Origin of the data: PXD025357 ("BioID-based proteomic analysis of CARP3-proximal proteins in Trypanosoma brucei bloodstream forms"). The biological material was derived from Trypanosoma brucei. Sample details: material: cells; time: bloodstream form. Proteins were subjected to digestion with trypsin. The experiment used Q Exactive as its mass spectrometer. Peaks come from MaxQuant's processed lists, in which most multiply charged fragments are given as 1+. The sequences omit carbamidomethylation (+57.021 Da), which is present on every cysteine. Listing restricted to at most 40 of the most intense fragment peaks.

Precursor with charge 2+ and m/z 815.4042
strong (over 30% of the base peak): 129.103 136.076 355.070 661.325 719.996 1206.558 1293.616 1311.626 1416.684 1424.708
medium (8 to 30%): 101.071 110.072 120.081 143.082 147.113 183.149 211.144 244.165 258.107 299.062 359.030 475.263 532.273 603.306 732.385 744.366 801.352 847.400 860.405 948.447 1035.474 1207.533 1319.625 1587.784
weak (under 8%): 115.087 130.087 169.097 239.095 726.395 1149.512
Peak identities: 475.263: y5; 661.325: y7; 847.400: y8; 948.447: y9; 1035.474: y10; 1149.512: y11; 1206.558: y12; 1319.625: y13; 1416.684: y14; 744.366: y15²⁺; 143.082: b2; 115.087: a2; 258.107: internal-GEA
First choice: AAAPLGNSTWGEAATGR (confidence 99%)
Elemental formula: C69H108N22O24 | Calculated mass: 1628.7907 Da | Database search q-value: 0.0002 | Neutral mass: 1628.794 Da